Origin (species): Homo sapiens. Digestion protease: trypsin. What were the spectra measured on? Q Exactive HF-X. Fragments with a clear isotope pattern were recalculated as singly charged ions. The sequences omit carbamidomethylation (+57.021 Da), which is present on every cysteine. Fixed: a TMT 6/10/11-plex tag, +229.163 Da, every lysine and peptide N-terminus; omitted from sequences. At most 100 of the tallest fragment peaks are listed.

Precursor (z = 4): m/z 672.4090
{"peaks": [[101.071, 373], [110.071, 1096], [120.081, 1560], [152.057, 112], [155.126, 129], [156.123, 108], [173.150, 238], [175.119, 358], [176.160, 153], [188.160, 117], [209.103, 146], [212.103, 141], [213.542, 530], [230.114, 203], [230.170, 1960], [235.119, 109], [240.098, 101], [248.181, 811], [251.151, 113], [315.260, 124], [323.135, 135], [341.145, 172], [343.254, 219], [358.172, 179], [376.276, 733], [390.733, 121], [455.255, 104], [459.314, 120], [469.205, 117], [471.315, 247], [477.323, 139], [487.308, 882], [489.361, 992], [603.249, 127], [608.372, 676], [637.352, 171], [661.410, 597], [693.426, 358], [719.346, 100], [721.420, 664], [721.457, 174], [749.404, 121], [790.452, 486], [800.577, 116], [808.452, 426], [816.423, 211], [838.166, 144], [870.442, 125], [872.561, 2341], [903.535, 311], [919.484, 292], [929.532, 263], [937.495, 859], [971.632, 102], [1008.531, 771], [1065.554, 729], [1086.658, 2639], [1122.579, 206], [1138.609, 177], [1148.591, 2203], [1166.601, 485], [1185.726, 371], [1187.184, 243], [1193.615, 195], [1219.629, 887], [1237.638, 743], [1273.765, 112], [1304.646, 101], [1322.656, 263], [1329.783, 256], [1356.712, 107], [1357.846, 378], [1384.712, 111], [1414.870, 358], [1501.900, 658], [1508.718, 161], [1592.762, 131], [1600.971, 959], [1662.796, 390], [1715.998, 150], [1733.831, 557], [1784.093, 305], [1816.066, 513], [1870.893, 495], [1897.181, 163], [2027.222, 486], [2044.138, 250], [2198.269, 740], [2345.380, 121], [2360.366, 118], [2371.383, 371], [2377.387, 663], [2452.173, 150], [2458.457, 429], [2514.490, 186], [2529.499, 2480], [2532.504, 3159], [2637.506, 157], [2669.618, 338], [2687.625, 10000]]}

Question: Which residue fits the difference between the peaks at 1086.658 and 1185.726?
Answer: The difference is 99.068, which corresponds to valine (V), residue mass 99.068.

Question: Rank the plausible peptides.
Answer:
  LKGDVDVSGPKLEGDIK: almost certain

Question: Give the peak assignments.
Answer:
  230.170 whole tag
  315.260 a1
  343.254 b1
  376.276 y1
  489.361 y2
  661.410 y4
  790.452 y5
  872.561 b4
  903.535 y6
  971.632 b5
  1086.658 b6
  1185.726 b7
  1329.783 b9
  1357.846 y8
  1414.870 y9
  1501.900 y10
  1600.971 y11
  1715.998 y12
  1784.093 b11
  1897.181 b12
  2198.269 b15

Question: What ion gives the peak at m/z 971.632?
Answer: mz=971.632; ion=b5; description=the first 5 residues (LKGDV), charge 1+